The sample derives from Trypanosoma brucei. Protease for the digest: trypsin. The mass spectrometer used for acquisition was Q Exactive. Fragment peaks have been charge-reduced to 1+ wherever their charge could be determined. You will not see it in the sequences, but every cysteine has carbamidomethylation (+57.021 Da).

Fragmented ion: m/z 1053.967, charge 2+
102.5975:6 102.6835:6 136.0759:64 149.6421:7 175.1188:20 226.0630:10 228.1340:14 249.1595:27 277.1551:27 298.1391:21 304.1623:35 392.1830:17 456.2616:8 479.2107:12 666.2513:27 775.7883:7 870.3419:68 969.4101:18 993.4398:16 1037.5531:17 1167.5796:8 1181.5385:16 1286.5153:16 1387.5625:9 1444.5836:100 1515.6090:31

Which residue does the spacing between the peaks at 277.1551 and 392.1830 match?
A residue mass of 115.0269, that of aspartate (D), matches the observed gap of 115.0279.

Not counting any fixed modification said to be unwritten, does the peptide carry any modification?
No modification to report.

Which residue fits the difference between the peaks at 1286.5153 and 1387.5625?
The gap equals 101.0472 and corresponds to threonine (T), which has a residue mass of 101.0477.

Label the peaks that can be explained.
y13 1444.5836
y7 870.3419
imm Y 136.0759
y2 304.1623
y14 1515.6090
a2 249.1595
b2 277.1551
y5 666.2513
y1 175.1188
y8 969.4101
b3 392.1830
y11 1286.5153
b4 479.2107
y12 1387.5625

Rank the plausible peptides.
YLDSLAGTSTEVGFSCDER
P(correct): 99%
Runners-up: -

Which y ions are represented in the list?
y1, y2, y5, y7, y8, y11, y12, y13 and y14.